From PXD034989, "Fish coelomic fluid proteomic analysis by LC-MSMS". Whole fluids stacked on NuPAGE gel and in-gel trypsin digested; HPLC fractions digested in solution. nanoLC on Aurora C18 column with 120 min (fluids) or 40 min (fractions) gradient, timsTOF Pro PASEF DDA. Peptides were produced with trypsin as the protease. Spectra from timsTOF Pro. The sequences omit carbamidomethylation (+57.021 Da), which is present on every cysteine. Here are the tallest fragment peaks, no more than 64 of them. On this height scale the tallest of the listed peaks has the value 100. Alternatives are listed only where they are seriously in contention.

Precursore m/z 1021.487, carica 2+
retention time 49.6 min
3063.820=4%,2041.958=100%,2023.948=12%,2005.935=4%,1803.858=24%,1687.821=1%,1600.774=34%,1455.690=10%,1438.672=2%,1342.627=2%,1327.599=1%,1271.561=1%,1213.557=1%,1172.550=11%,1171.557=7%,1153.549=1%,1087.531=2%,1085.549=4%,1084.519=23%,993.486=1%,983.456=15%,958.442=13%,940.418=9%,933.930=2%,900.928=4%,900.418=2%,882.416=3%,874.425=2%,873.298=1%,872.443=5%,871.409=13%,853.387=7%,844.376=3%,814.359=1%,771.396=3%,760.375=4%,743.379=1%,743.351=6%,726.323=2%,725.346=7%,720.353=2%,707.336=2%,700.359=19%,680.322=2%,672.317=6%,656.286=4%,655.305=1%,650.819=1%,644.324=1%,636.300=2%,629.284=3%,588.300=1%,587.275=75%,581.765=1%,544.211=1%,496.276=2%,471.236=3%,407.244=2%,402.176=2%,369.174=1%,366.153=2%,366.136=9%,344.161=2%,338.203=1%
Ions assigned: 338.203 (b3-18), 587.275 (y5), 644.324 (a6), 672.317 (b6), 700.359 (y6), 725.346 (b7-18), 726.323 (b7-17), 743.351 (b7), 771.396 (y7), 871.409 (b8), 872.443 (y8), 900.418 (y17^2), 958.442 (b9), 1084.519 (y10), 1153.549 (y11-18), 1171.557 (y11), 1271.561 (b12), 1438.672 (b14-17), 1455.690 (b14), 2041.958 (p)
Best candidate: EILDNSAQSPDTALPEGER, very high
Modified residues: none
Formula: C84H136N24O35
Monoisotopic mass: 2040.9600 Da
Backbone bonds with an ion: 9 of 18
Protein match: Sulfhydryl oxidase (qsox1, A0A8D0CYQ7)
Residues: 383-401
Order not fixed by the main ion series: E1-I2, L3-S6, P10-D11, P15-R19